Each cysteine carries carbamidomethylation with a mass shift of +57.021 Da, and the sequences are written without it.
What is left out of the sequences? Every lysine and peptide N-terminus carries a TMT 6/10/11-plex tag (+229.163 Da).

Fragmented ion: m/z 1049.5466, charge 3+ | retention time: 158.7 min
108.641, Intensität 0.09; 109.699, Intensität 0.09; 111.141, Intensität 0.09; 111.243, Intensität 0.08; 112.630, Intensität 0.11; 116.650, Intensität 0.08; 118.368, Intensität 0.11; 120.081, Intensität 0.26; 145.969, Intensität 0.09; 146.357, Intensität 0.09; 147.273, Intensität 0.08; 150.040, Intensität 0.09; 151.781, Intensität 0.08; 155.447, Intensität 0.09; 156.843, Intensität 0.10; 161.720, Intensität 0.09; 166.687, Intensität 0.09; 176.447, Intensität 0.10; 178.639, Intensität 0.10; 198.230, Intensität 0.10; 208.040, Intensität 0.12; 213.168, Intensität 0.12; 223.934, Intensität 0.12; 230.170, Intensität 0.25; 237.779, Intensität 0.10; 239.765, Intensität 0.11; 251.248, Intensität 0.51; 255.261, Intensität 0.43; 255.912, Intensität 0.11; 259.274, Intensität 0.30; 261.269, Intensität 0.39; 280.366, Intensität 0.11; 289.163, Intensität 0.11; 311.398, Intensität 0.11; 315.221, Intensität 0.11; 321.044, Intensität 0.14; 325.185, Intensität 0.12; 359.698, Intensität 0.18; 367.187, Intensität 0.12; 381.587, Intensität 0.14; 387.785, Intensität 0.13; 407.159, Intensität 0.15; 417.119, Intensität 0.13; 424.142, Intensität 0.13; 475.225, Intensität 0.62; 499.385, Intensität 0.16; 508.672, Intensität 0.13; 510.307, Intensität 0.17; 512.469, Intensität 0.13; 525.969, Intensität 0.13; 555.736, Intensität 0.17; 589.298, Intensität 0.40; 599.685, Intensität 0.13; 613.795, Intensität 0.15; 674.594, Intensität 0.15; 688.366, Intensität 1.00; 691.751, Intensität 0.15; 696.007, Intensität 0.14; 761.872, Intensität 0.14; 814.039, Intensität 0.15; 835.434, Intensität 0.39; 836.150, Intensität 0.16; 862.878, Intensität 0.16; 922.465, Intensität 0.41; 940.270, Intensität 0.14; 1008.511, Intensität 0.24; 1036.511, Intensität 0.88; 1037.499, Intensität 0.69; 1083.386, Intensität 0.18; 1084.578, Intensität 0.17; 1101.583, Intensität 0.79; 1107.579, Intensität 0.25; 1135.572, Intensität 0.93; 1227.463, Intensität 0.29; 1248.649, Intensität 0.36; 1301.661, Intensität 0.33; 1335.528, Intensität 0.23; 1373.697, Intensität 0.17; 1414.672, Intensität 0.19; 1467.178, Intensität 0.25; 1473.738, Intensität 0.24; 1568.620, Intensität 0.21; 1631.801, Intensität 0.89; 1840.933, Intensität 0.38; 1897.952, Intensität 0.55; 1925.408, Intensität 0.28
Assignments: 120.081: immonium F, 230.170: whole tag, 289.163: y(2), 325.185: GPIG internal, 475.225: y(4), 589.298: b(4), 688.366: b(5), 835.434: b(6), 922.465: b(7), 1008.511: a(8), 1036.511: b(8), 1084.578: y(8)-NH3, 1101.583: y(8), 1107.579: a(9), 1135.572: b(9), 1248.649: b(10), 1301.661: y(10), 1473.738: y(12), 1631.801: y(14)
Sequences that fit:
* GMGNVFSNVIGPIGTTAAEPGKDGENR | firm
PTMs: only the fixed ones; Elemental formula: C129[13C]8H222N36[15N]2O44S; Calculated mass: 3145.6232 Da; Error: -1.7 ppm; Backbone bonds with an ion: 13 of 26; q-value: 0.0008; Protein match: Peroxin-19 (MGAL_10B046529, A0A8B6H8H9); Location: 609-635; Observed mass: 3145.618 Da; Order not fixed by the main ion series: G1-N4, G11-I13, G14-T15, T16-A17, A18-E19, P20-D23, G24-E25, N26-R27

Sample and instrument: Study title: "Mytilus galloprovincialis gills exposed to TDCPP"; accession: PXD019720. Species of origin: Mytilus galloprovincialis. Experimental condition: run type: fraction series; material: gills; mixed conditions: control, solvent control (acetone) and TDCPP 10 µg/L at 7 and 28 days; extract: high pH reversed-phase peptide fraction; fraction: fraction 6. The digesting enzyme was trypsin. Tandem mass spectra were obtained on LTQ Orbitrap Elite.